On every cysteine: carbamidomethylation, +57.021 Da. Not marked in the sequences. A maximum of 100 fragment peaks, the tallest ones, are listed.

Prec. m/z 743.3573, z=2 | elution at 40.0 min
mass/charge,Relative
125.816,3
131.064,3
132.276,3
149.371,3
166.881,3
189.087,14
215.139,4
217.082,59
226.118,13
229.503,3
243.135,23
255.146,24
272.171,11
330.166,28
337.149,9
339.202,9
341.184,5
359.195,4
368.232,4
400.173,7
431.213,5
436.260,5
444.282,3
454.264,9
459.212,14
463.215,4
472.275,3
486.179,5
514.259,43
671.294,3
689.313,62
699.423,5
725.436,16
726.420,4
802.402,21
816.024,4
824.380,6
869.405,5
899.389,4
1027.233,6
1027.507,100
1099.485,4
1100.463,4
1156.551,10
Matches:
* SELEPQLPEGSDGK - strong, 90%
Chemical formula: C62H100N16O26
Calculated mass: 1484.6995 Da
Precursor error: +0.4 ppm
Intensity explained: 73%
Bonds covered: 6 of 13
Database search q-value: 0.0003
Protein match: DNA, SC103 (AO090103000485, Q2TXX0)
Position in protein: 139-152
Species: Aspergillus oryzae
Precursor neutral mass: 1484.700 Da
Annotation: 189.087 (a2); 215.139 (internal EL-CO); 217.082 (b2); 226.118 (internal PQ); 243.135 (internal EL); 330.166 (b3); 339.202 (internal PQL); 431.213 (a4); 436.260 (internal PQLP); 459.212 (b4); 463.215 (y5); 514.259 (y10++); 671.294 (y7-H2O); 689.313 (y7); 802.402 (y8); 1027.507 (y10); 1156.551 (y11)

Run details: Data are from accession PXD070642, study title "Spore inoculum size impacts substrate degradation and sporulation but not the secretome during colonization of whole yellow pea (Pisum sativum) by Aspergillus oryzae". Species in the dataset: Lathyrus oleraceus and Aspergillus oryzae RIB40. Proteolysis: trypsin. The measurements were made on Orbitrap Exploris 480.